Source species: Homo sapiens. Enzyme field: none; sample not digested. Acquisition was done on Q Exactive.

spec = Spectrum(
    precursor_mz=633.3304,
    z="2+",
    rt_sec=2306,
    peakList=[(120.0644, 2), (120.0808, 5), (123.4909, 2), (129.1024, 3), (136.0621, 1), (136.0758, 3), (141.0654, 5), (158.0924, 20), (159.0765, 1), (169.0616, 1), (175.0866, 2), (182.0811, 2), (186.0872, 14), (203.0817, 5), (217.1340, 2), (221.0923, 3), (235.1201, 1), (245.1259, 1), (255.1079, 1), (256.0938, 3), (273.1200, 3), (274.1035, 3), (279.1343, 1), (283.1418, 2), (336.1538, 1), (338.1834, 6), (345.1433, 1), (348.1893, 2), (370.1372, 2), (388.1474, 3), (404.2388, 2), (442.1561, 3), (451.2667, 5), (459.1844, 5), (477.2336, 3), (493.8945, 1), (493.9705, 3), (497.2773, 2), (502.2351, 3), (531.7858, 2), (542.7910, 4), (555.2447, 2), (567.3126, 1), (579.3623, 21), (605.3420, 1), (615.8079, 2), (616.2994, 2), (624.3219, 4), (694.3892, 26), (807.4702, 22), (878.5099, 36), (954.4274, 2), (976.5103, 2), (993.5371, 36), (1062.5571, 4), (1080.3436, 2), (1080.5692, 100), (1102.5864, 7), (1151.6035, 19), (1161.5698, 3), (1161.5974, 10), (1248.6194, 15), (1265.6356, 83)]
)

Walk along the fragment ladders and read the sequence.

Taking the precursor at m/z 633.3304 with its charge of 2+, we get a neutral mass of 1264.646 Da.

Reading the y ions from the C-terminus, with water plus a proton (19.018) as the start:
y1 182.0811: +163.0633 = Y
y2 338.1834: +156.1023 = R
y3 451.2667: +113.0833 = L/I
y4 579.3623: +128.0956 = K
y5 694.3892: +115.0269 = D
y6 807.4702: +113.0810 = L/I
y7 878.5099: +71.0397 = A
y8 993.5371: +115.0272 = D
y9 1080.5692: +87.0321 = S
y10 1151.6035: +71.0343 = A
End of the y ladder to MH+: 114.05 = N

b series read N-terminus first; origin at a proton (1.007):
b2 186.0872: +185.0799 = a gap that fits A + N, or G + Q (order open)
b3 273.1200: +87.0328 = S
b4 388.1474: +115.0274 = D
b5 459.1844: +71.0370 = A

NASDALDKIRY, calculated mass 1264.641 Da, is the peptide that was matched. These steps cannot tell L from I.

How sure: high, 99%
Fragment matches: 136.0758 Imm-Y, 141.0654 internal-AS-H2O, 158.0924 a2, 159.0765 internal-AS, 169.0616 b2-NH3, 182.0811 y1, 186.0872 b2, 245.1259 a3, 255.1079 b3-H2O, 256.0938 b3-NH3, 273.1200 b3, 274.1035 internal-ASD, 338.1834 y2, 345.1433 internal-ASDA, 370.1372 b4-H2O, 388.1474 b4, 404.2388 y6²⁺, 442.1561 b5-NH3, 451.2667 y3, 459.1844 b5, 497.2773 y8²⁺, 531.7858 y9-H2O²⁺, 542.7910 b10²⁺, 555.2447 b6-NH3, 579.3623 y4, 624.3219 p-H2O²⁺, 694.3892 y5, 807.4702 y6, 878.5099 y7, 976.5103 y8-NH3, 993.5371 y8, 1062.5571 y9-H2O, 1080.5692 y9, 1151.6035 y10